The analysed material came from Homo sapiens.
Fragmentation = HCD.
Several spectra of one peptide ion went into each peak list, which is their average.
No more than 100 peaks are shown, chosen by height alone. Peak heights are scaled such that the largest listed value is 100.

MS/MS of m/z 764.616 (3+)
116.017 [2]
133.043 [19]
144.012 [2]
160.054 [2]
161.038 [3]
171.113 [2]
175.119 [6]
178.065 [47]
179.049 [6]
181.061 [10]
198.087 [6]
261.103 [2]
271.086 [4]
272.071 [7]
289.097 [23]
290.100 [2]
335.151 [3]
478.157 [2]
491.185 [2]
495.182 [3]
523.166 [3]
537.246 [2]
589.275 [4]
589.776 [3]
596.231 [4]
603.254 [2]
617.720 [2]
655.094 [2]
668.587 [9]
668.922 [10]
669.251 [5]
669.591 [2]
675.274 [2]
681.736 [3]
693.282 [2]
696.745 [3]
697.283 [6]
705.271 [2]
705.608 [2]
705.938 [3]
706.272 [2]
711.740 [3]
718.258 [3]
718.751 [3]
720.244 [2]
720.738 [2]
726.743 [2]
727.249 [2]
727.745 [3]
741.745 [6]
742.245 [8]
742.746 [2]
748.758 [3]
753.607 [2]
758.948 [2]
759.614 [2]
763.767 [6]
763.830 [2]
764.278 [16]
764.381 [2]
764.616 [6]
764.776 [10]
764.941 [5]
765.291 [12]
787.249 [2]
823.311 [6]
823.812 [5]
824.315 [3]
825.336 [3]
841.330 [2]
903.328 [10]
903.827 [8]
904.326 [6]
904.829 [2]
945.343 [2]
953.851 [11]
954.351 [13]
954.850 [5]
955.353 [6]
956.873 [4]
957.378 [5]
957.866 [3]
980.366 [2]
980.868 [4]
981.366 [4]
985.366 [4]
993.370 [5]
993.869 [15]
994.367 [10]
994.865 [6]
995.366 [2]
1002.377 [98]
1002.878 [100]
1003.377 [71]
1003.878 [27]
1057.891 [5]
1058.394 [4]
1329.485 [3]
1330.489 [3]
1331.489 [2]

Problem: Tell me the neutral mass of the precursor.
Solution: From (m/z − 1.00728) × 3 we get 2290.826 Da.

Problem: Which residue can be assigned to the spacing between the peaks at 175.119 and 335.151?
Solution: The distance between the peaks is 160.032, which fits the residue mass of cysteine (C) with carbamidomethylation, 160.031.

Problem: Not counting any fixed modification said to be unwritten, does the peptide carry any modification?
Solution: Yes. On the peptide: carbamidomethylation on C1, carbamidomethylation on C5, carbamidomethylation on C6, carbamidomethylation on C10, carbamidomethylation on C11, carbamidomethylation on C15 and carbamidomethylation on C16.

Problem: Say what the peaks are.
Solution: y1 +R = 175.119 | y2 +C[Carbamidomethyl] = 335.151 | y3 +C[Carbamidomethyl] = 495.182 | y4 +T = 596.231 | y5 +T = 697.283 | y6 +Q = 825.336 | y7 +C[Carbamidomethyl] = 985.366 | y10 +PSC[Carbamidomethyl] = 1329.485 | y12^2 +C[Carbamidomethyl]R = 823.311 | y13^2 +C[Carbamidomethyl] = 903.328 | y14^2 +T = 953.851 | y15^2 +P = 1002.377 | y15^3 = 668.587 | b2 +C[Carbamidomethyl]Q = 289.097 | y3-NH3 = 478.157 | y15-H2O^2 = 993.370 | y15-NH3^2 = 993.869 | y16-NH3^2 = 1057.891 | b2-H2O = 271.086 | b2-NH3 = 272.071 | b7-H2O = 945.343 | a1 = 133.043 | a2 = 261.103 | prec-NH3^3 = 758.948 | prec^3 = 764.616 | C[Carbamidomethyl]QTT internal = 491.185 | TTC[Carbamidomethyl]C[Carbamidomethyl] internal = 523.166 | PTC[Carbamidomethyl]C[Carbamidomethyl]R internal = 675.274 | b2 iso1 = 290.100 | y15^3 iso1 = 668.922 | y15^3 iso2 = 669.251 | y15^3 iso3 = 669.591 | prec^3 iso1 = 764.941 | y12^2 iso1 = 823.812 | y12^2 iso2 = 824.315 | y13^2 iso1 = 903.827 | y13^2 iso2 = 904.326 | y13^2 iso3 = 904.829 | y14^2 iso1 = 954.351 | y14^2 iso2 = 954.850 | y14^2 iso3 = 955.353 | y15-NH3^2 iso1 = 994.367 | y15-NH3^2 iso2 = 994.865 | y15-NH3^2 iso3 = 995.366 | y15^2 iso1 = 1002.878 | y15^2 iso2 = 1003.377 | y15^2 iso3 = 1003.878 | y16-NH3^2 iso1 = 1058.394 | y10 iso1 = 1330.489 | y10 iso2 = 1331.489

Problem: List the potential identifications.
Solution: C[Carbamidomethyl]QPTC[Carbamidomethyl]C[Carbamidomethyl]RPSC[Carbamidomethyl]C[Carbamidomethyl]QTTC[Carbamidomethyl]C[Carbamidomethyl]R
Match confidence: very high
Also possible: none found